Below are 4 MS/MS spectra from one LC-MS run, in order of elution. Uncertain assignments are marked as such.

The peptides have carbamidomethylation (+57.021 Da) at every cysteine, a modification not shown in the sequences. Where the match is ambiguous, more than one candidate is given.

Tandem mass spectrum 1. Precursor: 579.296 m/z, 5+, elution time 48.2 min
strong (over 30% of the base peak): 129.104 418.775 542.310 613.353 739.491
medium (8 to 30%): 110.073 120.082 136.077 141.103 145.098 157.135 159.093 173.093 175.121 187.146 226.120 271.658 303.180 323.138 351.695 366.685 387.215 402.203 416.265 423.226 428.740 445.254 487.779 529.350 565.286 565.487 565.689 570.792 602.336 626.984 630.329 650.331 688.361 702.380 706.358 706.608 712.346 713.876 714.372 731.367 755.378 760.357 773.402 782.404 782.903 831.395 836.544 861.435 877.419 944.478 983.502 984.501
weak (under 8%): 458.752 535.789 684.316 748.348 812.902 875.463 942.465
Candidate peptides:
#1 APEKEEFLAWQHDLEVNDKAPAQAR (high, 90%)
Chemical formula: C128H194N36O41; Protein match: 5'-AMP-activated protein kinase subunit beta-1 (PRKAB1, Q9Y478)
Peak identities:
| m/z | ion |
|---|---|
| 542.310 | y5 |
| 613.353 | y6 |
| 271.658 | y5^2 |
| 650.331 | y17^3 |
| 120.082 | immonium F |
| 831.395 | b7 |
| 782.903 | y14^2 isotope |
| 773.402 | y14-18^2 |
| 175.121 | y1 |
| 782.404 | y14^2 |
| 159.093 | immonium W |
| 714.372 | y13^2 isotope |
| 445.254 | y4 |
| 141.103 | a2 |
| 944.478 | b8 |
| 428.740 | y8^2 |
| 110.073 | immonium H |
| 760.357 | internal-PEKEEF |
| 713.876 | y13^2 |

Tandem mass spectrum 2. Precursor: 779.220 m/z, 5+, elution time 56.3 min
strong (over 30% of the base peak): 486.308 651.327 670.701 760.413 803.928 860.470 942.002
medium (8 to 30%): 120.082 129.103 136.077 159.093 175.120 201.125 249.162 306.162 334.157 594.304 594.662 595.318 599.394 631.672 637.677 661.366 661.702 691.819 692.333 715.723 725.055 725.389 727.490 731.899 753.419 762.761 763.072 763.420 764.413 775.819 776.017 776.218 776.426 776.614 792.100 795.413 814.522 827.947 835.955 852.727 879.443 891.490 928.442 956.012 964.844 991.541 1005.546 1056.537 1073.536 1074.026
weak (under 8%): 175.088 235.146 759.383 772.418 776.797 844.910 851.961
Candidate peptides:
#1 APAQARPTVFRWTGGGKEVYLSGSFNNWSKLPLTR (high, 90%)
Chemical formula: C178H271N51O48; Protein match: 5'-AMP-activated protein kinase subunit beta-1 (PRKAB1, Q9Y478)
Peak identities:
| m/z | ion |
|---|---|
| 803.928 | y14^2 |
| 486.308 | y4 |
| 860.470 | y15^2 |
| 942.002 | y16^2 |
| 760.413 | y13^2 |
| 670.701 | b19^3 |
| 776.017 | prec-17^5 isotope |
| 891.490 | b17^2 |
| 599.394 | y5 |
| 725.389 | b20^3 isotope |
| 814.522 | y7 |
| 776.218 | prec-17^5 2nd isotope |
| 956.012 | b18^2 |
| 637.677 | b18^3 |
| 159.093 | immonium W |
| 775.819 | prec-17^5 |
| 661.702 | y17^3 isotope |
| 725.055 | b20^3 |
| 136.077 | immonium Y |
| 727.490 | y6 |
| 661.366 | y17^3 |
| 776.426 | prec-17^5 3rd isotope |
| 991.541 | y17^2 |
| 120.082 | immonium F |
| 1005.546 | b19^2 |
| 731.899 | y12^2 |
| 201.125 | internal-TV |
| 594.662 | b17^3 |
| 795.413 | y14-17^2 |
| 175.120 | y1 |
| 235.146 | y4-17^2 |
| 851.961 | y15-17^2 |

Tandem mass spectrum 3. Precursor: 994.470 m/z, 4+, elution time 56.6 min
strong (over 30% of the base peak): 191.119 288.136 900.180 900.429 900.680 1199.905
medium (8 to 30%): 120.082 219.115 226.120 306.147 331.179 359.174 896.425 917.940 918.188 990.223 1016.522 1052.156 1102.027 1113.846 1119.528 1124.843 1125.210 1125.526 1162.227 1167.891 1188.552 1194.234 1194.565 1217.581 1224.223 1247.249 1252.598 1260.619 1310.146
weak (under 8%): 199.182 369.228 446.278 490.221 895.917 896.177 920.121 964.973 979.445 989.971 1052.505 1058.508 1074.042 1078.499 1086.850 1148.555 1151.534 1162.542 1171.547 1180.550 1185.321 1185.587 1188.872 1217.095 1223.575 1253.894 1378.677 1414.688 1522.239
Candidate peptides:
#1 AFSAPQNSESQ(deam)AHVSGGGDDSSRPTVWYHETLEWLK (moderate, 75%)
#2 AFSAPQNSESQAHVSGGGDDSSRPTVWYHETLEWLK picked at isotope +1 (very low, 10%)
Protein match: DNA mismatch repair protein Msh6 (MSH6, P52701)
Peak identities under the best match:
| m/z | ion |
|---|---|
| 288.136 | b3-18 |
| 191.119 | a2 |
| 359.174 | b4-18 |
| 219.115 | b2 |
| 306.147 | b3 |
| 120.082 | immonium F |
| 1260.619 | y22^2 |
| 1125.210 | y30^3 |
| 1167.891 | y31^3 |
| 918.188 | y33^4 |
| 990.223 | prec-17^4 |
| 1188.552 | y20^2 |
| 1016.522 | y16^2 |
| 1310.146 | y23^2 |
| 1074.042 | y17^2 |
| 1522.239 | y27^2 |
| 1151.534 | y19-17^2 |
| 1217.095 | y21^2 |
| 1378.677 | y24^2 |
| 446.278 | y3 |
| 989.971 | prec-18^4 |

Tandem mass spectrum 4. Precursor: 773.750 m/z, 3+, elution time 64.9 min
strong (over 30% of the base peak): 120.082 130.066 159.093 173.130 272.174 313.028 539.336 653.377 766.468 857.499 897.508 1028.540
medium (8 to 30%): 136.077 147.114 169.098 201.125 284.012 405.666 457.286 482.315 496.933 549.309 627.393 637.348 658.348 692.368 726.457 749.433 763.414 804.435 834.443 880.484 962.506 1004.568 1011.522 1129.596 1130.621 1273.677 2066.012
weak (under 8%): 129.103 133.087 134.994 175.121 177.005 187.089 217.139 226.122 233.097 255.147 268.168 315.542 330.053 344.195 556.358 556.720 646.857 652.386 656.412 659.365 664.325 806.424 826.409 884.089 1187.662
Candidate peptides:
#1 APVFLVVMFWTMMLNGPLPR (very high, 99%)
Chemical formula: C111H171N25O23S3; Protein match: HEAT repeat-containing protein 6 (HEATR6, Q6AI08)
Peak identities:
| m/z | ion |
|---|---|
| 653.377 | y6 |
| 766.468 | y7 |
| 897.508 | y8 |
| 539.336 | y5 |
| 159.093 | immonium W |
| 1028.540 | y9 |
| 120.082 | immonium F |
| 272.174 | y2 |
| 857.499 | b8 |
| 1004.568 | b9 |
| 1129.596 | y10 |
| 627.393 | b6 |
| 726.457 | b7 |
| 482.315 | y4 |
| 749.433 | y7-17 |
| 457.286 | internal-PVFL |
| 880.484 | y8-17 |
| 1011.522 | y9-17 |
| 1273.677 | b11-18 |
| 169.098 | b2 |
| 658.348 | y11^2 |
| 255.147 | y2-17 |
| 556.358 | internal-PVFLV |
| 175.121 | y1 |
| 268.168 | b3 |
| 233.097 | internal-TM |

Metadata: The origin of the sample is Homo sapiens. For digestion, trypsin was used. Fragmentation mode: HCD.